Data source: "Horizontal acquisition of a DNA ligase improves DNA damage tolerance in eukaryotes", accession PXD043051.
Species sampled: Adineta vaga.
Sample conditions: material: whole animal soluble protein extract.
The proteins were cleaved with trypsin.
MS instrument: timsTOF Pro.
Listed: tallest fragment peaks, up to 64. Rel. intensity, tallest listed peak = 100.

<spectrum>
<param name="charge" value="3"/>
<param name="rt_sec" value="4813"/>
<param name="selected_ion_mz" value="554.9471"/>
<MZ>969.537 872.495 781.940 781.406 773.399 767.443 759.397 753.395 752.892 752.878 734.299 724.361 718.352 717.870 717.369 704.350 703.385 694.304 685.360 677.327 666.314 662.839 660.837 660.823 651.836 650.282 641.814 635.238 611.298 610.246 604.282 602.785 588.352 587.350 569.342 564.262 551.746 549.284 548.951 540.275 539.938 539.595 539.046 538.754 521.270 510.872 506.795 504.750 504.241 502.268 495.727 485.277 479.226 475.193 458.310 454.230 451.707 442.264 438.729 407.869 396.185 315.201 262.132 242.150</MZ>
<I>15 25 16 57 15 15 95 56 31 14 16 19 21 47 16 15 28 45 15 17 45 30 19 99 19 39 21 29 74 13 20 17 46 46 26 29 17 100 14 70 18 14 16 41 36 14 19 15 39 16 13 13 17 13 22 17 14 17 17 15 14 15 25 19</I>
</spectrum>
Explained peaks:
458.310 y4
587.350 y5
759.397 y7
872.495 y8
969.537 y9
485.277 y9^2
611.298 y11^2
660.823 y12^2
717.369 y13^2
752.892 y14^2
781.406 y15^2
521.270 y15^3
442.264 b5
694.304 b7
569.342 y5-18
685.360 y6-17
602.785 y11-17^2
666.314 a7
548.951 precursor-18^3
549.284 precursor-17^3
242.150 int(GAI)
Best hit: TGAIVDVPIGDELLGR with a calcium ion in place of two protons (+37.947 Da) (unlocalised)
Est. probability: 90%
Runners-up: none close